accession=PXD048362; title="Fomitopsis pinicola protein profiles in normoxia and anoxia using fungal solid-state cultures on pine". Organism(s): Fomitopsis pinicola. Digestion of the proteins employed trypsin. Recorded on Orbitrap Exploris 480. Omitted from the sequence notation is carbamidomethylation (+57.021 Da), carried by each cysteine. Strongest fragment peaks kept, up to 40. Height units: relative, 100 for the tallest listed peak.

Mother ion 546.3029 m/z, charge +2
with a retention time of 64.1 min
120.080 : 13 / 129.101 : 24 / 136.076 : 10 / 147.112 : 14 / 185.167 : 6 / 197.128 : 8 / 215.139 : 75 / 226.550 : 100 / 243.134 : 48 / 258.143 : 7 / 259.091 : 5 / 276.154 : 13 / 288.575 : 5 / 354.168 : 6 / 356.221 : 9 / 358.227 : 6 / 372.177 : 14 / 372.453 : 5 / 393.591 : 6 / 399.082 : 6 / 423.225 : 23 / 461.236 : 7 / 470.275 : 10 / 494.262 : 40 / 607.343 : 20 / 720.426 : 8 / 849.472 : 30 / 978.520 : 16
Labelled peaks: 147.11 y1 | 276.15 y2 | 423.23 y3 | 494.26 y4 | 607.34 y5 | 720.43 y6 | 849.47 y7 | 978.52 y8 | 243.13 b2 | 372.18 b3 | 129.10 y1-H2O | 258.14 y2-H2O | 354.17 b3-H2O | 215.14 a2 | 259.09 internal-EE | 356.22 internal-ELI | 120.08 imm F
Proposed peptide: LEELIAFEK - 0.99
Modified residues: none
Calculated monoisotopic mass: 1090.5910 Da
Precursor mass error: +0.2 ppm
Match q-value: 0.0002
Protein: Dihydrodipicolinate synthetase (FOMPIDRAFT_1059824, S8EDV2)
Precursor neutral mass: 1090.591 Da